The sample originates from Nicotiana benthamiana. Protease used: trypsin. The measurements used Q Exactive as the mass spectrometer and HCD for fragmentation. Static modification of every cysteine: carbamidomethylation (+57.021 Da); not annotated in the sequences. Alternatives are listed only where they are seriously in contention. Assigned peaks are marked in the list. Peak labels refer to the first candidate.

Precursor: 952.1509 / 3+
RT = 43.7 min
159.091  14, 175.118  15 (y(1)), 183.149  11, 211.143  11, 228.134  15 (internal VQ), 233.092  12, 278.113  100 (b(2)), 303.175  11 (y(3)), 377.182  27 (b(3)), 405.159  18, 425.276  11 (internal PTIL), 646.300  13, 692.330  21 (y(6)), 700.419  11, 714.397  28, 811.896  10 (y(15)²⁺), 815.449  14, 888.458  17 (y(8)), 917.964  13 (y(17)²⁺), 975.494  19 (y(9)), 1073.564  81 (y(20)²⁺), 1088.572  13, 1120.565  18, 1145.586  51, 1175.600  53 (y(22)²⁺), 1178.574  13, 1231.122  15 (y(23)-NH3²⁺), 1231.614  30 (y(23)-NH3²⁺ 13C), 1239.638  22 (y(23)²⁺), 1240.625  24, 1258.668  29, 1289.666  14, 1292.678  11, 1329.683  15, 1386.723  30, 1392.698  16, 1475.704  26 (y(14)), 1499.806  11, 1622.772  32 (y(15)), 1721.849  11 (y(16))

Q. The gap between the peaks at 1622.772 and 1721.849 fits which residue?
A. The two peaks differ by 99.077; this matches valine (V), residue mass 99.068.

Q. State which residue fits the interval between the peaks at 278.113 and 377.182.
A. Difference 99.069, in line with valine (V) (residue mass 99.068).

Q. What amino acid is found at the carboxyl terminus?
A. R (arginine).

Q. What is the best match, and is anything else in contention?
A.
- YNVQGFPTILVFGADKESPVPYEGAR, confident, 99%

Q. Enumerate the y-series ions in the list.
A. y1, y3, y6, y8, y9, y14, y15, y16, y17, y20, y22 and y23.